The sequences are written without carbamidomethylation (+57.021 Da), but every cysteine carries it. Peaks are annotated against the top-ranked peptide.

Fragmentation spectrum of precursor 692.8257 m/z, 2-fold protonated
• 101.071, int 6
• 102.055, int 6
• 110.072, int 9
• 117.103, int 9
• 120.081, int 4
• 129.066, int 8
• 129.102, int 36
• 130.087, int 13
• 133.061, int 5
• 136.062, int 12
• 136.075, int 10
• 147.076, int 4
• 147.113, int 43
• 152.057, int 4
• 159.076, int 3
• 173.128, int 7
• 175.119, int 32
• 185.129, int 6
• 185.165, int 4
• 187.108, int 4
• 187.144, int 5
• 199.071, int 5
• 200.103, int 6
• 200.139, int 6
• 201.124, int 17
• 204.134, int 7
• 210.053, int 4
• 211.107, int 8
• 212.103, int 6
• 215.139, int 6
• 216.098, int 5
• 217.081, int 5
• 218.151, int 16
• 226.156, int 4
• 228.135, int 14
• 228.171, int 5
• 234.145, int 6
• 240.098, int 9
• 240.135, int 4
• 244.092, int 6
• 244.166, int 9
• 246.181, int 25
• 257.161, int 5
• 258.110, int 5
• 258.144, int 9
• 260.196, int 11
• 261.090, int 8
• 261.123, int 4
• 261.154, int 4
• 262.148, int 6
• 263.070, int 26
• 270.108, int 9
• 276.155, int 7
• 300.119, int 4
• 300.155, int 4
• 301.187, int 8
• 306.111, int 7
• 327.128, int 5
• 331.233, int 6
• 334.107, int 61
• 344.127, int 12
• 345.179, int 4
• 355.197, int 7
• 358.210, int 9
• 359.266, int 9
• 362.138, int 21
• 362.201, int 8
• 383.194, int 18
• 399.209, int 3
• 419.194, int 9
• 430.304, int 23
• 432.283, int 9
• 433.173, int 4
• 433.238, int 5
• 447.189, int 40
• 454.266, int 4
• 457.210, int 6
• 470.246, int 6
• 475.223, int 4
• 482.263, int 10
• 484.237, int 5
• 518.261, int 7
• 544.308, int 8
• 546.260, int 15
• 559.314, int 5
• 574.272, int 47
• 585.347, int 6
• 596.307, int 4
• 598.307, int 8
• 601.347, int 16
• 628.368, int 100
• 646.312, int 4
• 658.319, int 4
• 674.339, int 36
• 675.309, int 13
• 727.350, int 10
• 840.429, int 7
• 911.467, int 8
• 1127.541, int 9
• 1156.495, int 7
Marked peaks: imm. Q at 101.07; a1 at 102.06; imm. H at 110.07; y1 at 175.12; b2-H2O at 240.10; b2 at 258.11; y2 at 262.15; b3-H2O at 327.13; y3 at 399.21; y4 at 470.25; y5 at 598.31; y6 at 727.35; y7 at 840.43; y8 at 911.47; y10 at 1127.54
Ranked matches:
1. EQSEALEQAHSR	probable, 90%
Mods: none | Formula: C55H89N19O23 | Calculated mass: 1383.6379 Da | Precursor error: -0.7 ppm | Intensity explained: 12% | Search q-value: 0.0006

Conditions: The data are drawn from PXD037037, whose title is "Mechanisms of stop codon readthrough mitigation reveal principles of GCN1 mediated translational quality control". Species in the dataset: Caenorhabditis elegans and Homo sapiens. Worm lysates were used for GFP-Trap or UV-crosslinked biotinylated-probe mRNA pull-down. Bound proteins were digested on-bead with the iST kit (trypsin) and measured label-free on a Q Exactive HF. The protein sample was treated with trypsin for digestion. Mass spectrometer Q Exactive HF, fragmentation HCD.